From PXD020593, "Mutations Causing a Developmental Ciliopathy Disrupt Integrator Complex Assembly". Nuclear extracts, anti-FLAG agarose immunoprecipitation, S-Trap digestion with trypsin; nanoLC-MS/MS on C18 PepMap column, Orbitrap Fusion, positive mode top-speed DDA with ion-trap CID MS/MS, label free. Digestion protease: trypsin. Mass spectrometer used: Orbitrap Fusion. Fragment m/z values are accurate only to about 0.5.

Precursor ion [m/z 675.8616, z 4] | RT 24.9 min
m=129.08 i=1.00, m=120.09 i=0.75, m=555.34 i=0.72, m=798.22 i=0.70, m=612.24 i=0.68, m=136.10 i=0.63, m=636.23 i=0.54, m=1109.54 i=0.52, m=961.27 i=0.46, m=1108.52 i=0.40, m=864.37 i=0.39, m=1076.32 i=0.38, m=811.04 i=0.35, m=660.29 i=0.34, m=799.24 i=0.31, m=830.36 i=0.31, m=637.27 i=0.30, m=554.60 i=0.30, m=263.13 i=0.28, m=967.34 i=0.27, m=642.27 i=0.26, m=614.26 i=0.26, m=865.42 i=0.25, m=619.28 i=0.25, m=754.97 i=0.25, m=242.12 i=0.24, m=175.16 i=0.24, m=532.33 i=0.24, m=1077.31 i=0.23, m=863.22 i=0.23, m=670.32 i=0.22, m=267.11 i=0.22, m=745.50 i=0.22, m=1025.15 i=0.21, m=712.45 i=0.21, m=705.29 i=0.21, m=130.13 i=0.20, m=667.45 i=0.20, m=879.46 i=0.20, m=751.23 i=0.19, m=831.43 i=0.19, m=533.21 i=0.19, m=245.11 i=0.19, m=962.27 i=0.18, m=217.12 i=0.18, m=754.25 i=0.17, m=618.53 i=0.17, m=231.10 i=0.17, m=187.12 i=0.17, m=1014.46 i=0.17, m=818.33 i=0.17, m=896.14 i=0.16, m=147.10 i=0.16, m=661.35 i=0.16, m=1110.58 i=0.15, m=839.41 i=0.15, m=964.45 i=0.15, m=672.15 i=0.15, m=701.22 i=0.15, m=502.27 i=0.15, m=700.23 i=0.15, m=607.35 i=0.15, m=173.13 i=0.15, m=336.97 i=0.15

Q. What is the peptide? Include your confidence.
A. NYAHQPGAAGLIAGDHLALGLSAVNAAK [99%]

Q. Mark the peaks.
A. y(1)-18 129.08, immonium Y 136.10, y(1) 147.10, y(5) 502.27, y(6)-18 555.34, b(5) 614.26, y(7)-18 642.27, y(7) 660.29, b(7)-17 751.23, y(16)^2 754.25, y(17)^2 811.04, y(9) 830.36, y(9) 13C 831.43, b(8) 839.41, b(18)^2 879.46, y(19)^2 896.14, b(20)^2 964.45, b(10) 967.34, y(11) 1014.46, y(24)^2 1108.52

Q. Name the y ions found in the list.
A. y1, y5, y7, y9, y11, y16, y17, y19 and y24.